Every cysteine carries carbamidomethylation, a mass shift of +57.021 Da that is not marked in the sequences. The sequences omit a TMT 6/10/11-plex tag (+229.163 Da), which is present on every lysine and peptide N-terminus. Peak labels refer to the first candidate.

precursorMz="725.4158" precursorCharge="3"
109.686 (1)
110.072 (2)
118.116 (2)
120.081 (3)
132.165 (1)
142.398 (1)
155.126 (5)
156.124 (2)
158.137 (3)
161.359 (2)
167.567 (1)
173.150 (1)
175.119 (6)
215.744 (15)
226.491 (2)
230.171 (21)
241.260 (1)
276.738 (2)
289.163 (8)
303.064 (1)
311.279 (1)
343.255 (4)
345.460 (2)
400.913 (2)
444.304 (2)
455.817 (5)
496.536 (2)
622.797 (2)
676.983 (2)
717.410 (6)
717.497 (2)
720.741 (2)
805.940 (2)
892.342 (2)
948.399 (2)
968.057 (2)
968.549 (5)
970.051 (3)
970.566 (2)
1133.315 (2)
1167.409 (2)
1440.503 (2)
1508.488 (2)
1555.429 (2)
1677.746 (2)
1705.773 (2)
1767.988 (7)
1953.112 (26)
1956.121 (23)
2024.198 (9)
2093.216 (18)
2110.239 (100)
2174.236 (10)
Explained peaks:
- 175.119: y1+ +R
- 289.163: y2+ +N
- 343.255: b1+ +L
- 444.304: b2+ +T
- 1767.988: y11-CH4SO+
- 2174.236: precursor+
- 110.072: imm(H)
- 230.171: tag ion
Peptide: LTHKM[Oxidation]EANKENR
Confidence in the match: 0.90
Mods: oxidation on M5
Chemical formula: C84[13C]12H163N24[15N]3O27S
Theoretical neutral mass: 2173.2246 Da
Precursor error: +0.4 ppm
Matched intensity: 18%
Bonds covered: 4 of 11
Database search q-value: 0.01
From protein: Stathmin (STMN1, P16949)
Organism: Homo sapiens
Neutral mass: 2173.226 Da
Residues whose order the peaks leave open: H3-E10

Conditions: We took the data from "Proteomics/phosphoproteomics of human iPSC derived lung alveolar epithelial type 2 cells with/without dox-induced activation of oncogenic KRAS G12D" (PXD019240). The sample was sourced from Homo sapiens. The sample: strain: iPSC line with NKX2-1 GFP and SFTPC tdTomato reporters; material: iPSC-derived alveolar epithelial type 2 cells; genotype: doxycycline-inducible KRAS G12D in AAVS1; extract: whole proteome; tmt mix: doxycycline vs vehicle. Enzyme used for proteolysis: trypsin. The measurements were made on Q Exactive HF-X. Note that fragments of known charge are reported as if singly charged.